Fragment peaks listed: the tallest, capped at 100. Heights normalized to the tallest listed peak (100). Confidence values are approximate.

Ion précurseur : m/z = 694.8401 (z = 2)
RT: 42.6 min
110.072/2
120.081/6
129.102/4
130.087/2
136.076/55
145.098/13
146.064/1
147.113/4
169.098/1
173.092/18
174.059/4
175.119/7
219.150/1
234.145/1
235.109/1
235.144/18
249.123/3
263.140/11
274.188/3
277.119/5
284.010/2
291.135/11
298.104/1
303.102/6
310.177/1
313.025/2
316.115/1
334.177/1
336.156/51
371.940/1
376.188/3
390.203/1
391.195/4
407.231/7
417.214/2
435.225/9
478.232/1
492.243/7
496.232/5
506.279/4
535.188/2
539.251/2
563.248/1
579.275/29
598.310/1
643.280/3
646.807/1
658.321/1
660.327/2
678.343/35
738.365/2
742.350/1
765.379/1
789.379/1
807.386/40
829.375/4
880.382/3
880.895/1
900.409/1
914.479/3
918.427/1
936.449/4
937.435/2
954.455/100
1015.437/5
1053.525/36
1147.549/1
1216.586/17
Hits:
1. TAYVFEVSTSER 99%
Elemental formula: C61H93N15O22
Explained intensity: 84%
Backbone bonds with an ion: 9 of 11
Organism: Homo sapiens
Residues whose order the peaks leave open: T1-A2, S10-E11
Assigned peaks: y1 175.119, y3 391.195, y4 492.243, y5 579.275, y6 678.343, y7 807.386, y8 954.455, y9 1053.525, y10 1216.586, b2 173.092, b3 336.156, b4 435.225, y6-H2O 660.327, y7-H2O 789.379, y8-H2O 936.449, y8-NH3 937.435, b4-H2O 417.214, a2 145.098, a4 407.231, internal AY 235.109, internal YV-CO 235.144, internal FE-CO 249.123, internal YV 263.140, internal FE 277.119, internal AYV 334.177, internal VFE 376.188, internal YVFE 539.251, imm F 120.081, imm Y 136.076

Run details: Sample organism: Homo sapiens. Fragment ions were generated by HCD.